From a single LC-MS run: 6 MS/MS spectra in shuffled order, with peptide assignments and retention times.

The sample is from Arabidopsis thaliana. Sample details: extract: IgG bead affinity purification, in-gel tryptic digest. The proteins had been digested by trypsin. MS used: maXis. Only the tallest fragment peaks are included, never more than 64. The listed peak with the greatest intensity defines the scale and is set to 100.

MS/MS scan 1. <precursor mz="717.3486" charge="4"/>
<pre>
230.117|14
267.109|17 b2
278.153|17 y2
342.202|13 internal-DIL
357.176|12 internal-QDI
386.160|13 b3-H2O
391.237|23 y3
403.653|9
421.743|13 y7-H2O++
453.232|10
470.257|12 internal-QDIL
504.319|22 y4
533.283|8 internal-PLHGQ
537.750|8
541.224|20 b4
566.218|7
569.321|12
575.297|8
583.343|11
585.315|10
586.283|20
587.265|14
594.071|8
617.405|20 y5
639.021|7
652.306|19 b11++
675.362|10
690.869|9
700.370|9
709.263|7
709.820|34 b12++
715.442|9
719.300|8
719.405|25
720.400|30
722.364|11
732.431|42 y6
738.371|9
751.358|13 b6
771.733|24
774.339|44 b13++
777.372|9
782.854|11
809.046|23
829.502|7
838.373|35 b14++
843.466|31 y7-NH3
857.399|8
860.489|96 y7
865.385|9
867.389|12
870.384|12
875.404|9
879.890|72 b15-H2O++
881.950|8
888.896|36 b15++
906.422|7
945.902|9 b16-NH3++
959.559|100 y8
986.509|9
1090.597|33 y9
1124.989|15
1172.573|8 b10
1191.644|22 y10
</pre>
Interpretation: HEHHPLHGQVMDEQTMVQDILLMK
Chance of being right: 0.99
Other possibilities: nothing close
Elution time: 48.1 minutes

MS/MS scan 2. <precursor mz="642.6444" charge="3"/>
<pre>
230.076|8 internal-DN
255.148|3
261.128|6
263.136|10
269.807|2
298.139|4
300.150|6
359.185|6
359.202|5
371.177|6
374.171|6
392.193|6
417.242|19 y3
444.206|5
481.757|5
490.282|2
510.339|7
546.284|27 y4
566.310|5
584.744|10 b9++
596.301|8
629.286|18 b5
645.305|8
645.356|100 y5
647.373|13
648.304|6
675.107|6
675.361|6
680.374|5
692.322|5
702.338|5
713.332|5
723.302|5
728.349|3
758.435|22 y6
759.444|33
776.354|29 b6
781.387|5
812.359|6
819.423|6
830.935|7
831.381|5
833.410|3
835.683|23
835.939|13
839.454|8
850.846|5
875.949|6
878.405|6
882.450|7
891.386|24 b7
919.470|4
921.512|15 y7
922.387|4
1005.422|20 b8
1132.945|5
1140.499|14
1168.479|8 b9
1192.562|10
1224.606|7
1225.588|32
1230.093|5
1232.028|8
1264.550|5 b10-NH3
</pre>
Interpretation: DREDLFDNYIVELER
Chance of being right: 0.99
Other possibilities: nothing close
Elution time: 59.6 minutes

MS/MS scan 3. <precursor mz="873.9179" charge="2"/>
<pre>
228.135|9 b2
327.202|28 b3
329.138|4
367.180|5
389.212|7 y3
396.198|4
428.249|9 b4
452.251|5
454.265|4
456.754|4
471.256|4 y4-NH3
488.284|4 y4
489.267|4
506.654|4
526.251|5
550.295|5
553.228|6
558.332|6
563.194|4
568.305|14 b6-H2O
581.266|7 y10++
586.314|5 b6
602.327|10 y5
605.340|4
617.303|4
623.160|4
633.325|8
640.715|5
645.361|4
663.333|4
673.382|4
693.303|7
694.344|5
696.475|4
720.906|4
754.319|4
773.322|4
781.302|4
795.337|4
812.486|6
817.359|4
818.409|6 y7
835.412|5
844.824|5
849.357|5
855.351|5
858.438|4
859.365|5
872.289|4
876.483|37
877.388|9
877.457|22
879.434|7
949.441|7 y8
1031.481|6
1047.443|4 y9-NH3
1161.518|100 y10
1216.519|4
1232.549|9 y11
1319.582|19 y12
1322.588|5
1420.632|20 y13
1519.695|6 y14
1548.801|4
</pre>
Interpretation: NLVTSAPDMSENVNQK
Chance of being right: 0.99
Other possibilities: nothing close
Elution time: 32.0 minutes

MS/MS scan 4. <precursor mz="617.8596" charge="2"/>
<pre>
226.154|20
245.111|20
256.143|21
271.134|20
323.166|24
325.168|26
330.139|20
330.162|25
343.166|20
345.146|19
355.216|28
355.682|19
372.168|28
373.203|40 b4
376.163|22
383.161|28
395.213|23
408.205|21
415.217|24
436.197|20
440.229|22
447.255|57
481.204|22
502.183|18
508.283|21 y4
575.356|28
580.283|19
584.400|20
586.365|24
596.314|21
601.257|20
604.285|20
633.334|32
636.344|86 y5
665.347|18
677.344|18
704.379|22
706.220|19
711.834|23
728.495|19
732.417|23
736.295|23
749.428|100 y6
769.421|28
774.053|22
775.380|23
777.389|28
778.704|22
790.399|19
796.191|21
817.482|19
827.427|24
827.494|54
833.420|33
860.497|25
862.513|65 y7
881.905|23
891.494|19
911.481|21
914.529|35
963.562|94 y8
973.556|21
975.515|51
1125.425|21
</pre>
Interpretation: TGITILQSFVR
Chance of being right: 0.99
Other possibilities: nothing close
Elution time: 54.1 minutes

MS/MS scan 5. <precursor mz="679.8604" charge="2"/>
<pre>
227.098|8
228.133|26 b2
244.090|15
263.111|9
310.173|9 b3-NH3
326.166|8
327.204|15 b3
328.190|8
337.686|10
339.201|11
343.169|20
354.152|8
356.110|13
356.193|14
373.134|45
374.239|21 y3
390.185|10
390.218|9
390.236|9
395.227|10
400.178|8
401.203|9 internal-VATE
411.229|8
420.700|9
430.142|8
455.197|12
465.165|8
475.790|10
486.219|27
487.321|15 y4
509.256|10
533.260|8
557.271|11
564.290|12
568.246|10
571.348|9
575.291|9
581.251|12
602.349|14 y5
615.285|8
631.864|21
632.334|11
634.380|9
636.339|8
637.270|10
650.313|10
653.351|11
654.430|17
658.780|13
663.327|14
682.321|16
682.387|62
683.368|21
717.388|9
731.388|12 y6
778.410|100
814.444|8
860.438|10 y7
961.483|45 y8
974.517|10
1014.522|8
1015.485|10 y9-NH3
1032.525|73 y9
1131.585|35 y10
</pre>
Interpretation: NLVATEEDINLK
Chance of being right: 0.99
Other possibilities: nothing close
Elution time: 36.7 minutes

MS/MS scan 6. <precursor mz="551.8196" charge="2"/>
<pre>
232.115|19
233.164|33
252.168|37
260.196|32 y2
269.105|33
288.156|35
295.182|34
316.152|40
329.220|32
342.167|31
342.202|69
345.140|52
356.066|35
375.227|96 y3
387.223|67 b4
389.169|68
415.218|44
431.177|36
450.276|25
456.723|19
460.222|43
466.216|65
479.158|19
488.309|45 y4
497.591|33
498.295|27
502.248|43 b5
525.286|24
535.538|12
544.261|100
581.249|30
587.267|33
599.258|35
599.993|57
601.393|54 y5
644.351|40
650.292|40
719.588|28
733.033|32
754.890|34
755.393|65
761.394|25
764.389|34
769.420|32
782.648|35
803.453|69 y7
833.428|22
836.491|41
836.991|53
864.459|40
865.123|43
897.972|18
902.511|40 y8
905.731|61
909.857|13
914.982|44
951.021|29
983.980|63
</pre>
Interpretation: LSVSDIIDIK
Chance of being right: 0.99
Other possibilities: nothing close
Elution time: 53.8 minutes